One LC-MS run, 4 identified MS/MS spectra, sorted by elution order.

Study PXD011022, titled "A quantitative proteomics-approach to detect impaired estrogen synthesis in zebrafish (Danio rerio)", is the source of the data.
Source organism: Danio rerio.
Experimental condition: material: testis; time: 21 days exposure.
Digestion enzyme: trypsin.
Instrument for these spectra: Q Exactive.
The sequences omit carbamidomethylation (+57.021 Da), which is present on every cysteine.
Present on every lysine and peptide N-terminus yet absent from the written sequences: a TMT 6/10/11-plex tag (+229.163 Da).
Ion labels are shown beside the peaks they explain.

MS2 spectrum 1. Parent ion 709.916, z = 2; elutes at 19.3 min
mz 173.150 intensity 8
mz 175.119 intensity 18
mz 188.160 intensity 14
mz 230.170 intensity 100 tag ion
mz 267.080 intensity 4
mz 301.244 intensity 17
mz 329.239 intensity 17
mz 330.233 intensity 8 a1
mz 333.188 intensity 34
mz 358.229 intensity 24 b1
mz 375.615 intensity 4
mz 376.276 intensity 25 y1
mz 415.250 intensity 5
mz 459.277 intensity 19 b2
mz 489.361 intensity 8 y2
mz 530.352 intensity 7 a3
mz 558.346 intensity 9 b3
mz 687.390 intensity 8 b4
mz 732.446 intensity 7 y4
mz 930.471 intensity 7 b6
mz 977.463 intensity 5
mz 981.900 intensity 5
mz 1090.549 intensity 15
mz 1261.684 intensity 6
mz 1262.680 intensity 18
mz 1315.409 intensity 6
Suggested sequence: QTVENELK - confident
Mods: only the fixed ones
Molecular formula: C56[13C]8H109N13[15N]2O20
Calculated mass: 1417.8182 Da

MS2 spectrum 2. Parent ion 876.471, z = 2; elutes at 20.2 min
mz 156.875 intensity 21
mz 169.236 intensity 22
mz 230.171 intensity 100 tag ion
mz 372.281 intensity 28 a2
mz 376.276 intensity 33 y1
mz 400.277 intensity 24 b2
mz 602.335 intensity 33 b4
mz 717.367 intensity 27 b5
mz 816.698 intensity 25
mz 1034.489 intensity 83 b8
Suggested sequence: GLSDDTTDQTLK - probable
Mods: only the fixed ones
Molecular formula: C68[13C]8H128N16[15N]2O28
Calculated mass: 1750.9355 Da
Taxon: Danio rerio

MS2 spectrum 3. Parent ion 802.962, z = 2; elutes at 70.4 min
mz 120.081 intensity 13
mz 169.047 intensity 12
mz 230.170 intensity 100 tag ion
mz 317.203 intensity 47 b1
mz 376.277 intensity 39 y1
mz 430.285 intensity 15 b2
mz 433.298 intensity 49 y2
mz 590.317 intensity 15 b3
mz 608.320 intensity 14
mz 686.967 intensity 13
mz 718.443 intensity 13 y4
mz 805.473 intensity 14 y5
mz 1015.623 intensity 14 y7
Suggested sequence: SLCPISWVGK - confident
Mods: only the fixed ones
Molecular formula: C68[13C]8H123N15[15N]2O18S
Calculated mass: 1603.9162 Da
Taxon: Danio rerio

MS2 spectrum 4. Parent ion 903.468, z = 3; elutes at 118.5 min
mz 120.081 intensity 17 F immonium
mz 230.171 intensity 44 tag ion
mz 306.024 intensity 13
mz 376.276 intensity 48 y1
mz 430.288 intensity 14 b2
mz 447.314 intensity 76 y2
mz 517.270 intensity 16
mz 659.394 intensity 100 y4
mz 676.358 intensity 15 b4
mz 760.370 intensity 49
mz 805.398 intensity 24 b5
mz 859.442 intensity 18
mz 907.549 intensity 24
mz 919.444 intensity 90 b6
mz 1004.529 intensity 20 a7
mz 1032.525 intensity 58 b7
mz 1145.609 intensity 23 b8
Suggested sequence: TVMDENLLLEAFGNCLPDAK - probable
Mods: only the fixed ones
Molecular formula: C113[13C]8H196N26[15N]2O37S2
Calculated mass: 2707.3967 Da
Taxon: Danio rerio